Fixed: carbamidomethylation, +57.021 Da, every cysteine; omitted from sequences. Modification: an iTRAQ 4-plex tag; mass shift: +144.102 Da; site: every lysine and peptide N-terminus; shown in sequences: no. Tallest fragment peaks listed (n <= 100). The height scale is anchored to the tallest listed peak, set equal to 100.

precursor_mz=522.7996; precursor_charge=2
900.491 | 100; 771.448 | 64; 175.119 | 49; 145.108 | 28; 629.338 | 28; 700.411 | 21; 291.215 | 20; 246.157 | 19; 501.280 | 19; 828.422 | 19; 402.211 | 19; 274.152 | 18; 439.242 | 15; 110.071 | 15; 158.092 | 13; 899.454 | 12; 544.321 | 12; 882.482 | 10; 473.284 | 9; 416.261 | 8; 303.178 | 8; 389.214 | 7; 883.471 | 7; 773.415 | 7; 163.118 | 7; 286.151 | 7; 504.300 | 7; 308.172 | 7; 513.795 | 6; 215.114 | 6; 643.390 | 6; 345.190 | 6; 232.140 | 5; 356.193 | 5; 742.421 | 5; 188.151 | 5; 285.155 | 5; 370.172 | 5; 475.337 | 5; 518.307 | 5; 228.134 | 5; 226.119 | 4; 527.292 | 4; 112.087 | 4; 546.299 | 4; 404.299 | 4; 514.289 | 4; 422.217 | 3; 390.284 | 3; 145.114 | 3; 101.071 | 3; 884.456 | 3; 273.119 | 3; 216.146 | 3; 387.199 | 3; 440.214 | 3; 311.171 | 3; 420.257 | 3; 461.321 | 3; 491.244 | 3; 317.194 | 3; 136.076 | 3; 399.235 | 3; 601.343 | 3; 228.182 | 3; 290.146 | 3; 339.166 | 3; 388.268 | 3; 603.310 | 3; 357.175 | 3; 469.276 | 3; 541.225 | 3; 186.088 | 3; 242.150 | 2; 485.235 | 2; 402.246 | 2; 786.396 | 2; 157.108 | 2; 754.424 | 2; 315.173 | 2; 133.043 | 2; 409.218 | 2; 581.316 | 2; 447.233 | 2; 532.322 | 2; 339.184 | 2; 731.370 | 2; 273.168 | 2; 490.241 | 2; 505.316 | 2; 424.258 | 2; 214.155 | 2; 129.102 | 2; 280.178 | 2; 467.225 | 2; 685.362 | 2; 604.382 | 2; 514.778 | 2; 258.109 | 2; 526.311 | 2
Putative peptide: EAGVQIAGR (prob. 0.99)
Modified residues: only the fixed ones
Elemental formula: C41[13C]3H77N14[15N]O14
Theoretical neutral mass: 1043.5845 Da
Precursor error: +0.1 ppm
Explained intensity: 52%
Bonds covered: 8 of 8
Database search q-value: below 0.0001
Source protein: C-1-tetrahydrofolate synthase, cytoplasmic (Mthfd1, Q922D8)
Position in protein: 158-166
Protein's organism: Mus musculus
Neutral mass: 1043.585 Da
Labelled peaks:
  175.119 y1
  232.140 y2
  303.178 y3
  416.261 y4
  544.321 y5
  643.390 y6
  700.411 y7
  771.448 y8
  274.152 b1
  345.190 b2
  402.211 b3
  501.280 b4
  629.338 b5
  742.421 b6
  157.108 y1-H2O
  158.092 y1-NH3
  215.114 y2-NH3
  286.151 y3-NH3
  399.235 y4-NH3
  527.292 y5-NH3
  754.424 y8-NH3
  246.157 a1
  317.194 a2
  473.284 a4
  601.343 a5
  513.795 precursor-H2O²⁺
  514.289 precursor-NH3²⁺
  214.155 QI-CO internal
  228.134 VQ internal
  242.150 QI internal
  285.155 GVQ internal
  356.193 AGVQ internal
  101.071 imm(Q)
  112.087 imm(R-NH3)
  145.108 tag ion

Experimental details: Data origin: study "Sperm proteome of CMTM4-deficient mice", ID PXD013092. Sample from Mus musculus. Pooled sperm proteins reduced with DTT, alkylated with iodoacetamide, trypsin digested overnight, iTRAQ labelled; analysed on a Q Exactive. The sample: material: sperm; itraq mix: Cmtm4 knockout and wild type. Protease: trypsin. The experiment used Q Exactive as its mass spectrometer.